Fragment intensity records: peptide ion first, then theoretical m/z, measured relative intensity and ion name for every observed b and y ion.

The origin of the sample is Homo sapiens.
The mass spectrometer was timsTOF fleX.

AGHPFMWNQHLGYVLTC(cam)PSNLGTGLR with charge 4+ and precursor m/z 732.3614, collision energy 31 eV
    266.125  36 (b3)
    345.224  28 (y3)
    446.272  12 (y4)
    457.756  57 (y9++)
    503.294  23 (y5)
    510.246  28 (b5)
    535.237  29 (b9++)
    537.772  46 (y10++)
    616.378  48 (y6)
    641.286  13 (b6)
    644.838  31 (y12++)
    660.309  7 (b11++)
    688.819  31 (b12++)
    730.421  22 (y7)
    770.351  48 (b13++)
    817.453  20 (y8)
    819.885  55 (b14++)
    827.366  5 (b7)
    876.427  100 (b15++)
    914.505  78 (y9)
    926.951  24 (b16++)
    941.409  5 (b8)
    1006.967  32 (b17++)
    1055.493  5 (b18++)
    1074.536  39 (y10)
    1156.030  23 (b20++)
    1175.584  14 (y11)
    1319.610  20 (b11)

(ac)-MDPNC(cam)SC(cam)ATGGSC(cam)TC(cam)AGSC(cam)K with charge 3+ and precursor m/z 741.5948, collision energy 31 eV
    307.143  22 (y2)
    386.138  41 (b3)
    451.197  63 (y4)
    472.175  8 (y8++)
    500.181  49 (b4)
    515.691  77 (y9++)
    522.234  57 (y5)
    544.202  100 (y10++)
    572.713  56 (y11++)
    623.236  59 (y12++)
    660.212  22 (b5)
    682.265  54 (y6)
    738.770  51 (y14++)
    747.244  9 (b6)
    783.312  80 (y7)
    907.274  46 (b7)
    919.323  62 (y17++)
    943.343  67 (y8)
    967.850  77 (y18++)
    978.311  49 (b8)
    1025.363  43 (y19++)
    1030.375  48 (y9)
    1079.359  22 (b9)
    1087.396  41 (y10)
    1144.418  56 (y11)
    1245.466  46 (y12)
    1316.503  49 (y13)
    1563.565  34 (y15)

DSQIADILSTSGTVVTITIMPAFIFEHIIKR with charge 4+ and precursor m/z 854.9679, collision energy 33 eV
    331.125  18 (b3)
    444.209  29 (b4)
    515.246  30 (b5)
    528.322  29 (y8++)
    630.273  25 (b6)
    666.441  25 (y5)
    685.901  32 (y11++)
    743.357  55 (b7)
    751.421  29 (y12++)
    795.484  20 (y6)
    807.963  22 (y13++)
    856.441  53 (b8)
    858.487  100 (y14++)
    915.029  23 (y15++)
    942.552  11 (y7)
    943.473  38 (b9)
    965.553  62 (y16++)
    1015.087  77 (y17++)
    1044.521  23 (b10)
    1055.636  23 (y8)
    1064.621  47 (y18++)
    1143.656  26 (y20++)
    1237.696  13 (y22++)
    1281.212  31 (y23++)
    1289.622  14 (b13)
    1370.794  12 (y11)

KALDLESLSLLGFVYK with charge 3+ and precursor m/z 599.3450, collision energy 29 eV
    479.266  42 (b9++)
    541.334  47 (b5)
    556.313  32 (y4)
    613.334  85 (y5)
    670.377  47 (b6)
    726.419  100 (y6)
    757.409  48 (b7)
    839.503  35 (y7)
    870.493  69 (b8)
    926.535  9 (y8)
    957.525  59 (b9)
    1070.609  50 (b10)

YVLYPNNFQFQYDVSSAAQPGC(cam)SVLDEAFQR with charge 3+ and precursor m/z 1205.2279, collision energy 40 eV
    376.223  28 (b3)
    450.246  25 (y3)
    521.283  32 (y4)
    539.286  25 (b4)
    650.326  27 (y5)
    689.825  100 (y12++)
    750.382  4 (b6)
    753.854  22 (y13++)
    765.353  36 (y6)
    789.375  35 (y14++)
    824.891  39 (y15++)
    864.425  20 (b7)
    868.407  37 (y16++)
    878.437  9 (y7)
    911.923  26 (y17++)
    961.457  16 (y18++)
    1011.493  30 (b8)
    1018.971  27 (y19++)
    1064.537  10 (y9)
    1100.502  25 (y20++)
    1139.552  29 (b9)
    1164.532  29 (y21++)
    1238.066  9 (y22++)
    1378.642  21 (y12)
    1414.679  5 (b11)
    1506.701  10 (y13)
    1577.738  21 (y14)
    1577.742  20 (b12)

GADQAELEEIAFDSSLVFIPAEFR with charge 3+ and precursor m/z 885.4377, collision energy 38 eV
    310.164  29 (y5++)
    372.151  13 (b4)
    443.188  10 (b5)
    451.230  25 (y3)
    522.267  21 (y4)
    572.231  4 (b6)
    619.320  45 (y5)
    685.315  21 (b7)
    732.404  38 (y6)
    814.358  17 (b8)
    856.456  11 (y15++)
    879.472  100 (y7)
    943.400  16 (b9)
    978.541  31 (y8)
    1056.484  10 (b10)
    1091.625  17 (y9)
    1127.521  5 (b11)
    1178.657  3 (y10)
    1274.590  3 (b12)
    1380.716  14 (y12)
    1476.649  8 (b14)

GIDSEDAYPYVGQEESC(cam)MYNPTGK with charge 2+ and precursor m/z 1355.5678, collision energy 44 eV
    516.278  66 (y5)
    617.241  83 (b6)
    688.278  42 (b7)
    851.342  96 (b8)
    948.395  57 (b9)
    970.412  28 (y8)
    1111.458  66 (b10)
    1186.487  76 (y10)
    1210.526  100 (b11)

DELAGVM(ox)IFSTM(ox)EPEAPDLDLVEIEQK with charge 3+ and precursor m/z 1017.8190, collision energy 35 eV
    275.171  55 (y2)
    358.161  9 (b3)
    404.214  13 (y3)
    429.198  25 (b4)
    486.219  25 (b5)
    517.298  37 (y4)
    585.288  63 (b6)
    646.341  40 (y5)
    649.846  100 (y11++)
    685.364  56 (y12++)
    732.323  49 (b7)
    745.409  80 (y6)
    798.412  82 (y14++)
    845.407  49 (b8)
    858.493  41 (y7)
    862.933  38 (y15++)
    973.520  38 (y8)
    992.476  51 (b9)
    1030.491  58 (y18++)
    1079.508  53 (b10)
    1104.025  54 (y19++)
    1234.085  78 (y21++)
    1298.684  44 (y11)
    1327.591  9 (b12)
    1369.721  24 (y12)
    1456.633  9 (b13)

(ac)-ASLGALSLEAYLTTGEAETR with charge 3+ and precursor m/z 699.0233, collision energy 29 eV
    371.193  16 (b4)
    442.230  42 (b5)
    555.314  21 (b6)
    606.299  41 (y11++)
    727.362  100 (y13++)
    770.878  35 (y14++)
    827.420  57 (y15++)
    884.472  49 (b9)
    891.449  39 (y17++)
    991.508  70 (y19++)

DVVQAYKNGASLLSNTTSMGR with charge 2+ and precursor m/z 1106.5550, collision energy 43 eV
    551.261  100 (y5)
    966.467  13 (y9)
    975.489  13 (b9)
    1246.643  14 (b12)
    1408.685  84 (y14)

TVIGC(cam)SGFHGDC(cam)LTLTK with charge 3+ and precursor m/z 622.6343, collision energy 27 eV
    462.292  40 (y4)
    596.295  40 (y10++)
    668.322  45 (y12++)
    735.407  16 (y6)
    748.337  58 (y13++)
    776.848  63 (y14++)
    833.390  100 (y15++)
    907.455  6 (y8)
    1044.514  42 (y9)

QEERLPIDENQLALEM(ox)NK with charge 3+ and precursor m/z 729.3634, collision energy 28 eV
    408.191  33 (y3)
    417.723  59 (y7++)
    481.752  43 (y8++)
    491.254  40 (b8++)
    537.234  57 (y4)
    543.252  22 (b4)
    555.775  36 (b9++)
    603.295  35 (y10++)
    612.796  41 (b10++)
    650.318  56 (y5)
    656.336  36 (b5)
    660.809  41 (y11++)
    676.826  45 (b11++)
    721.355  100 (y6)
    733.368  39 (b12++)
    765.877  57 (y13++)
    768.886  46 (b13++)
    825.428  23 (b14++)
    834.439  45 (y7)
    866.473  17 (b7)
    962.498  34 (y8)
    964.991  29 (y16++)
    981.500  22 (b8)
    1076.541  7 (y9)
    1110.543  23 (b9)
    1224.585  14 (b10)
    1352.644  31 (b11)

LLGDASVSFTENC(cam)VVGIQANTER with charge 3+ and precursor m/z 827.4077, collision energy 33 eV
    399.224  44 (b4)
    444.730  51 (y8++)
    470.261  34 (b5)
    494.265  55 (y9++)
    519.252  78 (y4)
    557.293  17 (b6)
    590.289  53 (y5)
    623.814  58 (y11++)
    656.361  45 (b7)
    680.836  41 (y12++)
    718.348  58 (y6)
    743.393  33 (b8)
    795.881  51 (y14++)
    831.432  25 (y7)
    869.415  29 (y15++)
    888.453  77 (y8)
    890.462  46 (b9)
    912.931  49 (y16++)
    987.522  100 (y9)
    991.509  39 (b10)
    1005.981  31 (y18++)
    1086.590  25 (y10)
    1120.552  18 (b11)
    1127.524  44 (y21++)
    1234.595  49 (b12)
    1394.626  18 (b13)
    1493.694  47 (b14)
    1649.784  22 (b16)